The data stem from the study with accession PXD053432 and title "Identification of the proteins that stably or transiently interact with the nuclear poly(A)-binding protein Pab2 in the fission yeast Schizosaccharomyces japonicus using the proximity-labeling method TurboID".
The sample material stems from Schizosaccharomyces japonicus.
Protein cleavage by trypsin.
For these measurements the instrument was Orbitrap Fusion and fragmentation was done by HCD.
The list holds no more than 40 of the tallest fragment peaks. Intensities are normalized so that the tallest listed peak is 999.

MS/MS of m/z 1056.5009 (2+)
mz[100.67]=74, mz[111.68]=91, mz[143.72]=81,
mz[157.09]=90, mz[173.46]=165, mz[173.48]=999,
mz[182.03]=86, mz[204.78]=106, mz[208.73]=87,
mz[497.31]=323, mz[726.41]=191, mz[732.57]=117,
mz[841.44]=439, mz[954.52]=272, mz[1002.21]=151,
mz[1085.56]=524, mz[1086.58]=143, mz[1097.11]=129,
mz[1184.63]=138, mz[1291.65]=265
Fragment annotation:
| m/z | ion |
|---|---|
| 497.31 | y5 |
| 726.41 | y8 |
| 841.44 | y9 |
| 954.52 | y10 |
| 1085.56 | y11 |
| 1184.63 | y12 |
Call: YGSVENDYVMLN[Deamidated]GATPGPVK, probability 0.90
Chemical formula: C93H142N22O32S; Monoisotopic mass: 2110.9881 Da; Precursor error: -0.4 ppm; Matched intensity: 42%; Bond coverage: 6 of 19